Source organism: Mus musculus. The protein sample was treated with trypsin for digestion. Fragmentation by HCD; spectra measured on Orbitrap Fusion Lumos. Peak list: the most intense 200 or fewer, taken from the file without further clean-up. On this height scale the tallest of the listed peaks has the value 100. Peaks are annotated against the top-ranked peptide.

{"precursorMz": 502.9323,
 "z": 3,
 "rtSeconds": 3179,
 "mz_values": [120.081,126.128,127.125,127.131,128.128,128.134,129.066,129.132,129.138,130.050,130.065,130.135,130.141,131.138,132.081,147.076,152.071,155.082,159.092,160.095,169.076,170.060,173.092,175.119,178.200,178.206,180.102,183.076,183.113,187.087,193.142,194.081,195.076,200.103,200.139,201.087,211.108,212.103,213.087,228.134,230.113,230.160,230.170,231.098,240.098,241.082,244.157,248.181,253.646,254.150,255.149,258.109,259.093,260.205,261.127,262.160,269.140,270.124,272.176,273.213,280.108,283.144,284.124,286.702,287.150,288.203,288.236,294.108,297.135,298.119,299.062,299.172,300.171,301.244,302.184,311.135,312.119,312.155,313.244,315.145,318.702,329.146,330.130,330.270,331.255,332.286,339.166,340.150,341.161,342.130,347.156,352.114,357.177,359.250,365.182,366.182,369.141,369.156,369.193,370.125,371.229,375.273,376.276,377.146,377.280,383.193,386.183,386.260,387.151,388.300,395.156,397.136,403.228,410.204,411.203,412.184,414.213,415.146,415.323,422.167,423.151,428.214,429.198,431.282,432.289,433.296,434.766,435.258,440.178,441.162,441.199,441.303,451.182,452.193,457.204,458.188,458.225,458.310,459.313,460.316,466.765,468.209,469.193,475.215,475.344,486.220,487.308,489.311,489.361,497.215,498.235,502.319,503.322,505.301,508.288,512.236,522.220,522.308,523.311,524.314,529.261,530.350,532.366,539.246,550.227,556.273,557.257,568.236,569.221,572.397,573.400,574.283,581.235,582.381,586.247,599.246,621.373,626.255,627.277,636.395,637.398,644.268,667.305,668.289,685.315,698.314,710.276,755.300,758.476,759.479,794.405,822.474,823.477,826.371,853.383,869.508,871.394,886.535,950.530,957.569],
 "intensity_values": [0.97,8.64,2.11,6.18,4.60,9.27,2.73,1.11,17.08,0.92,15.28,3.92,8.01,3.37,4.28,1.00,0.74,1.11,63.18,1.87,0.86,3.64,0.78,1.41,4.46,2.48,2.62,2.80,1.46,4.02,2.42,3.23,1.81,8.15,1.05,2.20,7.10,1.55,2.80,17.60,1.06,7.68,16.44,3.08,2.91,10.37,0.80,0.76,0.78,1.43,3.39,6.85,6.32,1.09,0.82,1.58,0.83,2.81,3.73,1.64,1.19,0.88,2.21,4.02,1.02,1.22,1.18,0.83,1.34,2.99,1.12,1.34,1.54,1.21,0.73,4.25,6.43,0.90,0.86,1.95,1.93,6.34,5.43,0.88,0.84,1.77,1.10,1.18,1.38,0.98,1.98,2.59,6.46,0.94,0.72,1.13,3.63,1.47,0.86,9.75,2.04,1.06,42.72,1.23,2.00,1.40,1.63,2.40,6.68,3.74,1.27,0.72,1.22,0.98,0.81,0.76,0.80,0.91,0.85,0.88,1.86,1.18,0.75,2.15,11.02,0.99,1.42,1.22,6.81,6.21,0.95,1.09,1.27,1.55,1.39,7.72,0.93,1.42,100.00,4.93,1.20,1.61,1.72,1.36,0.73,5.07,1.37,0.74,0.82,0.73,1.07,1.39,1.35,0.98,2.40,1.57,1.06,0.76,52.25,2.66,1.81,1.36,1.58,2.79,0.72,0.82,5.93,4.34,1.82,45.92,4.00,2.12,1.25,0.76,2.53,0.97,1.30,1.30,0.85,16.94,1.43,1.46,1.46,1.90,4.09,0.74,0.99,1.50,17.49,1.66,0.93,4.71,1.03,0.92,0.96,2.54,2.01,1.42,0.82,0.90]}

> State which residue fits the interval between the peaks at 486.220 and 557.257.
The gap equals 71.037 and corresponds to alanine (A), which has a residue mass of 71.037.

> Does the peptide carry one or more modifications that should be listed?
Yes, oxidation on M9 and a TMT 6/10/11-plex tag on K10.

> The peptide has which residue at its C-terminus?
K, that is, lysine.

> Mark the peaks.
126.128 -> tag reporter | 127.125 -> tag reporter | 127.131 -> tag reporter | 128.128 -> tag reporter | 128.134 -> tag reporter | 129.132 -> tag reporter | 129.138 -> tag reporter | 130.135 -> tag reporter | 130.141 -> tag reporter | 131.138 -> tag reporter | 159.092 -> immonium W | 160.095 -> immonium W 13C | 200.139 -> a2 | 211.108 -> b2-NH3 | 228.134 -> b2 | 230.160 -> y2-CH4SO++ | 230.170 -> tag ion | 253.646 -> y2-NH3++ | 262.160 -> y2++ | 286.702 -> y3-CH4SO++ | 311.135 -> EAQ-H2O internal | 312.119 -> EEA-H2O internal | 318.702 -> y3++ | 329.146 -> EAQ internal | 330.130 -> EEA internal | 339.166 -> b3-H2O | 340.150 -> b3-NH3 | 357.177 -> b3 | 359.250 -> y1-NH3 | 369.141 -> QEE-H2O internal | 376.276 -> y1 | 377.280 -> y1 13C | 386.183 -> AQW internal | 387.151 -> QEE internal | 403.228 -> y4-NH3++ | 458.188 -> QEEA internal | 458.225 -> a4 | 459.313 -> y2-CH4SO | 460.316 -> y2-CH4SO 13C | 468.209 -> b4-H2O | 469.193 -> b4-NH3 | 486.220 -> b4 | 505.301 -> y2-H2O | 523.311 -> y2 | 524.314 -> y2 13C | 529.261 -> a5 | 539.246 -> b5-H2O | 557.257 -> b5 | 572.397 -> y3-CH4SO | 573.400 -> y3-CH4SO 13C | 636.395 -> y3 | 637.398 -> y3 13C | 667.305 -> b6-H2O | 668.289 -> b6-NH3 | 685.315 -> b6 | 758.476 -> y4-CH4SO | 759.479 -> y4-CH4SO 13C | 822.474 -> y4 | 823.477 -> y4 13C | 853.383 -> b7-H2O | 871.394 -> b7 | 886.535 -> y5-CH4SO | 950.530 -> y5 | 957.569 -> y6-CH4SO

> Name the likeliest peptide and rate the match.
VQEEAQWLM[Oxidation]K[TMT6plex]
Probability correct: 99%
Other possibilities: n/a